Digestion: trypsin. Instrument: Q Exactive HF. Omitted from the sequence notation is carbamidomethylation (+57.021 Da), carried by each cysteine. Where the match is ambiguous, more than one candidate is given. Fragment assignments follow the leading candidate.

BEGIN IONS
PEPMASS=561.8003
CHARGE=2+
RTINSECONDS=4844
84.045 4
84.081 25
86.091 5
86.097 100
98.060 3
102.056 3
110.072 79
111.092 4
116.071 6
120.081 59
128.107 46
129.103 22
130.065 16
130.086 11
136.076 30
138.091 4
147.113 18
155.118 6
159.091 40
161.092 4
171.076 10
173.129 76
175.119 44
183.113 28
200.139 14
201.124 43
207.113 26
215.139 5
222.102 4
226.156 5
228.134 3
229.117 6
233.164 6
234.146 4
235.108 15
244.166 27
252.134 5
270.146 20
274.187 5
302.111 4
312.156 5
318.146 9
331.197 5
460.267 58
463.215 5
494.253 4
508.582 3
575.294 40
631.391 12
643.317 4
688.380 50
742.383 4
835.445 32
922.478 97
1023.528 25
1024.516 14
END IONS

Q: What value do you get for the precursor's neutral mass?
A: It is 1121.586 Da, since (m/z − 1.00728) × 2 gives that value.

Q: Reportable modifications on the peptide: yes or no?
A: No modifications to list.

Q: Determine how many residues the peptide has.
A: It contains 9 residues.

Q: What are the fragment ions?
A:
y1 +R 175.119
y2 +V 274.187
y3 +W 460.267
y4 +D 575.294
y5 +L 688.380
y6 +F 835.445
y7 +S 922.478
y8 +T 1023.528
b2 +VT 201.124
b2-H2O 183.113
b3-H2O 270.146
a2 173.129
internal SF-CO 207.113
internal LD 229.117
internal SF 235.108
Imm-L/I 86.097
Imm-F 120.081
Imm-W 159.091

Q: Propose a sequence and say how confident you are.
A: {"VTSFLDWVR": 0.99}

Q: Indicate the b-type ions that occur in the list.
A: b2.